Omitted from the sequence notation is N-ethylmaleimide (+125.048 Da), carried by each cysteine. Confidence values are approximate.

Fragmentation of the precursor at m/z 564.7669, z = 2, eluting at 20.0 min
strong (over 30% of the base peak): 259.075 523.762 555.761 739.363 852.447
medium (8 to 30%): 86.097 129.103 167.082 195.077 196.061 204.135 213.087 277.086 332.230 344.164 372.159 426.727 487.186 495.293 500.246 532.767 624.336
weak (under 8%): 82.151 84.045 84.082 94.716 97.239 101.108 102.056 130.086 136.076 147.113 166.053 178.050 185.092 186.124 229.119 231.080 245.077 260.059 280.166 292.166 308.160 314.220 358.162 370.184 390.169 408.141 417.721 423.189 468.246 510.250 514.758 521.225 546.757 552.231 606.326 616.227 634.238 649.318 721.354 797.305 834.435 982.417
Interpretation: EM[Oxidation]IDEYKGK
Probability correct: 0.99
Molecular formula: C48H77N11O18S
Monoisotopic mass: 1127.5169 Da
Error: +2.1 ppm
Bonds covered: 8 of 8
Observed mass: 1127.519 Da
Order taken from the database: none
Annotated peaks: imm. E-H2O = 84.045, imm. K-NH3 = 84.082, imm. L/I = 86.097, imm. K = 101.108, a_1 = 102.056, y_1-H2O = 129.103, y_1-NH3 = 130.086, imm. Y = 136.076, y_1 = 147.113, y_2-H2O = 186.124, y_2 = 204.135, b_2-CH4SO = 213.087, internal ID = 229.119, internal DE = 245.077, b_2-H2O = 259.075, b_2 = 277.086, internal YK = 292.166, y_3-H2O = 314.220, y_3 = 332.230, internal IDE = 358.162, y_6(2+) = 370.184, b_3-H2O = 372.159, b_3 = 390.169, internal DEY = 408.141, y_7-H2O(2+) = 417.721, y_7(2+) = 426.727, y_8-CH4SO(2+) = 468.246, b_4-H2O = 487.186, y_4 = 495.293, y_8(2+) = 500.246, internal IDEY = 521.225, p-CH4SO(2+) = 532.767, p-H2O(2+) = 555.761, y_5-H2O = 606.326, b_5-H2O = 616.227, y_5 = 624.336, b_5 = 634.238, y_6-H2O = 721.354, y_6 = 739.363, b_6 = 797.305, y_7-H2O = 834.435, y_7 = 852.447, b_8 = 982.417

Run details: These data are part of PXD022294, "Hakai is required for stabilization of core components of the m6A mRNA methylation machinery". The sample derives from Drosophila melanogaster. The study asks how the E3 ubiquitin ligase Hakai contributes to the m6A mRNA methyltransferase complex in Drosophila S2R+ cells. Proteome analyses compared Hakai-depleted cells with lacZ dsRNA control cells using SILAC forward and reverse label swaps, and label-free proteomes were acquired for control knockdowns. Recorded for this sample: strain: S2R+; material: cells; silac mix: Hakai knockdown (heavy) vs lacZ control knockdown (light), forward. Cleaved with trypsin. Fragmentation: HCD; instrument: Q Exactive Plus.